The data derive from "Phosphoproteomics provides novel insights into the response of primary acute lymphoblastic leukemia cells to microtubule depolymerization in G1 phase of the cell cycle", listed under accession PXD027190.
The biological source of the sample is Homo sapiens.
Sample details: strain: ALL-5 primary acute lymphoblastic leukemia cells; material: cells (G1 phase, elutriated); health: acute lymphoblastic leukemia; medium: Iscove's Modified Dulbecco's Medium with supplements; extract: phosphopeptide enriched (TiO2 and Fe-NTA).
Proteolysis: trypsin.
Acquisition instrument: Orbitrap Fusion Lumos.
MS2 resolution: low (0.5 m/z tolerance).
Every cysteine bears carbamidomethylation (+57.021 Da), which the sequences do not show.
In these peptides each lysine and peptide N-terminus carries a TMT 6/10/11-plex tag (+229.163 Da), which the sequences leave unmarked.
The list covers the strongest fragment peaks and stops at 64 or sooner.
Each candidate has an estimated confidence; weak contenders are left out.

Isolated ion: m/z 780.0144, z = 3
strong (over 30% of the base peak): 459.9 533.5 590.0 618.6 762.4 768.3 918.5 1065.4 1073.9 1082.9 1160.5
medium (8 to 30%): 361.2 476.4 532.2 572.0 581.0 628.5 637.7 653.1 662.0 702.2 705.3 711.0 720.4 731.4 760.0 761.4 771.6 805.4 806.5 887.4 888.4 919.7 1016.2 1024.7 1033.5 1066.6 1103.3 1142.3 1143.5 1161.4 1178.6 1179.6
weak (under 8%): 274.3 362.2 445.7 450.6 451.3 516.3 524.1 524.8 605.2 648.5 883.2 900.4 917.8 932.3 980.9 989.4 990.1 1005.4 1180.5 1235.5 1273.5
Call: SSQSEGIFLGSES(ph)DEDSVR (confidence 95%)
Chemical formula: C90[13C]4H150N24[15N]O42P
Calculated mass: 2337.0212 Da
Error: +0.1 ppm
Share of listed intensity explained: 70%
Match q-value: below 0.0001
Protein's organism: Homo sapiens
Precursor neutral mass: 2337.021 Da
Stretches of unproven order: S1-G6, S11-E12, S13-E15
Fragment matches: b8++ at 533.5 | b9++ at 590.0 | b7 at 918.5 | b10++ at 618.6 | b18++ at 1082.9 | y10 at 1160.5 | b8 at 1065.4 | y8-H3PO4++ or b7++ at 459.9 | b7 isotope at 919.7 | y4 at 476.4 | b9 at 1178.6 | y12++ at 711.0 | y10 isotope at 1161.4 | y7 at 887.4 | b8 isotope at 1066.6 | y10-H2O++ at 572.0 | y11++ at 637.7 | b6 at 805.4 | b3 or y10-H3PO4++ at 532.2 | b5-NH3 at 731.4 | b11++ or y12-H3PO4++ at 662.0 | y10++ or b9-H2O++ at 581.0 | y3 at 361.2 | y9 at 1103.3 | b11-H2O++ at 653.1 | b9 isotope at 1179.6 | y6 or a5 at 720.4 | y7 isotope at 888.4 | y11-H2O++ at 628.5 | b6 isotope at 806.5 | b16++ at 989.4 | y11 at 1273.5 | y2 at 274.3 | b15-H3PO4++ at 883.2 | y3 isotope at 362.2 | y9-H3PO4 at 1005.4 | b7-H2O at 900.4